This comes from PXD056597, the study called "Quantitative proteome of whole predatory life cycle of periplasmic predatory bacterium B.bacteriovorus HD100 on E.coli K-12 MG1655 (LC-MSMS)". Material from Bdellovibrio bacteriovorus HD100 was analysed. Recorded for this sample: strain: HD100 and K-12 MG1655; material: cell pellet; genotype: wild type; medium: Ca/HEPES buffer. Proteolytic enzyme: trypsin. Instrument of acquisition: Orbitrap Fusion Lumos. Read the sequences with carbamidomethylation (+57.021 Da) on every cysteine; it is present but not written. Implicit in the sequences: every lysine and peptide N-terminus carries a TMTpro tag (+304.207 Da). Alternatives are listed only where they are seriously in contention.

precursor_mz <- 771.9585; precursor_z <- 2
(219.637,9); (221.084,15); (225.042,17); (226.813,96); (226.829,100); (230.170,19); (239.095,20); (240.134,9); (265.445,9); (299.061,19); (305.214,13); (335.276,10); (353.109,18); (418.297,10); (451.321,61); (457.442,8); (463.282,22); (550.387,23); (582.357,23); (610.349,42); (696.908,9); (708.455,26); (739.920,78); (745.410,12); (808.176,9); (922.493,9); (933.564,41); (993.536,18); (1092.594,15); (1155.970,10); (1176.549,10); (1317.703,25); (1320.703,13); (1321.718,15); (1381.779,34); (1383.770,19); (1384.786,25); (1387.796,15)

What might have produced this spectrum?
GTFPQSAVK
Match confidence: confident

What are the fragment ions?
305.214	intact tag
451.321	y(1)
463.282	b(2)
550.387	y(2)
582.357	a(3)
610.349	b(3)
708.455	y(4)
922.493	b(6)
933.564	y(6)
993.536	b(7)
1092.594	b(8)

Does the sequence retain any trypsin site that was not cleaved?
No, none.